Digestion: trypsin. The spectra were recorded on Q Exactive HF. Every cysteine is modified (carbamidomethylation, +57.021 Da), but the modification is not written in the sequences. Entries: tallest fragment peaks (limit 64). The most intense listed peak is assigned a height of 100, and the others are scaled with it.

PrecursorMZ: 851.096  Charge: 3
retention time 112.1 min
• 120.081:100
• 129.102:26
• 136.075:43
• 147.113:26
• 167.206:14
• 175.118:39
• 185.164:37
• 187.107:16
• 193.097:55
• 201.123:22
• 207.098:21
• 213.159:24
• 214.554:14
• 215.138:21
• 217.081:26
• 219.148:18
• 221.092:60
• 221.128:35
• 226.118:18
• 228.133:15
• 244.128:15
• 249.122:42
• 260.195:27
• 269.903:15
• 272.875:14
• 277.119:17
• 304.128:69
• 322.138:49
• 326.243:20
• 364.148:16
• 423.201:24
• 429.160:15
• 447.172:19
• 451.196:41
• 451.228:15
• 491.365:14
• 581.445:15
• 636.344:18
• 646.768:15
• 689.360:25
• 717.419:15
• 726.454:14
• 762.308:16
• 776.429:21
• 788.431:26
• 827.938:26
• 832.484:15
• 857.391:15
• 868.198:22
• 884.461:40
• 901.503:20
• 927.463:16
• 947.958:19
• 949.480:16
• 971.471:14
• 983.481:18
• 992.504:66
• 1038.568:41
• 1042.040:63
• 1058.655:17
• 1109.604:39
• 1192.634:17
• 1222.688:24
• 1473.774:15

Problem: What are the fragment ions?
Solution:
120.081,F immonium
129.102,y(1)-H2O
136.075,Y immonium
147.113,y(1)
185.164,int VI-CO
187.107,int VS
193.097,a(2)
213.159,int VI
217.081,int SE
221.092,b(2)
221.128,int TF-CO
249.122,int TF
260.195,y(2)
304.128,b(3)-H2O
322.138,b(3)
447.172,int ETDT
451.196,b(4)-H2O
689.360,y(5)
776.429,y(13) 2+
788.431,y(6)
884.461,y(15) 2+
901.503,y(7)
992.504,y(17) 2+
1038.568,y(8)
1042.040,y(18) 2+
1109.604,y(9)
1222.688,y(10)

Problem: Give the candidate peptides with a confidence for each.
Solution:
1. GYTFVSETDTEVIAHLVNWELK | 0.99

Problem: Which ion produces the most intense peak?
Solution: m/z 120.081 is identified as F immonium, representing the immonium ion of phenylalanine.